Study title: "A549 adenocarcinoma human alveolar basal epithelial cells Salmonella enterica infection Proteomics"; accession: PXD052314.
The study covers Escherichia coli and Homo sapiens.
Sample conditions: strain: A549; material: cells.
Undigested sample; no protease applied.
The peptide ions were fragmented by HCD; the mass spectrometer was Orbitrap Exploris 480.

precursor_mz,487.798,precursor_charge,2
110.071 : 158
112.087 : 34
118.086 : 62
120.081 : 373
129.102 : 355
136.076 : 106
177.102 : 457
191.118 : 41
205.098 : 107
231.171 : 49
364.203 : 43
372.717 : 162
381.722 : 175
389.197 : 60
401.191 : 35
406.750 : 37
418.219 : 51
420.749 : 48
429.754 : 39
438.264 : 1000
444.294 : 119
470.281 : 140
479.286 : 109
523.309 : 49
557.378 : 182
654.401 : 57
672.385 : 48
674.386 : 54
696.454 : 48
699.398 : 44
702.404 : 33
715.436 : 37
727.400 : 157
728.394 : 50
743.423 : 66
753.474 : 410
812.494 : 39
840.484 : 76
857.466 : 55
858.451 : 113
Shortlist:
#1 GFGRIGRLV, probability 50%
#2 GFGRIGRIV, probability 50%
Leucine and isoleucine cannot be told apart here.
Peaks accounted for for the leading candidate:
110.071 : 158 <?>
112.087 : 34 <Imm-R-NH3>
118.086 : 62 <y1+>
120.081 : 373 <Imm-F>
129.102 : 355 <?>
136.076 : 106 <?>
177.102 : 457 <a2+>
191.118 : 41 <?>
205.098 : 107 <b2+>
231.171 : 49 <y2+>
364.203 : 43 <b7-NH3++>
372.717 : 162 <b7++>
381.722 : 175 <?>
389.197 : 60 <?>
401.191 : 35 <b4-NH3+>
406.750 : 37 <?>
418.219 : 51 <b4+>
420.749 : 48 <b8-NH3++>
429.754 : 39 <?>
438.264 : 1000 <?>
444.294 : 119 <y4+>
470.281 : 140 <?>
479.286 : 109 <p-NH3++>
523.309 : 49 <?>
557.378 : 182 <y5+>
654.401 : 57 <?>
672.385 : 48 <?>
674.386 : 54 <?>
696.454 : 48 <y6-NH3+>
699.398 : 44 <?>
702.404 : 33 <?>
715.436 : 37 <?>
727.400 : 157 <b7-NH3+>
728.394 : 50 <?>
743.423 : 66 <?>
753.474 : 410 <y7-NH3+>
812.494 : 39 <?>
840.484 : 76 <b8-NH3+>
857.466 : 55 <?>
858.451 : 113 <?>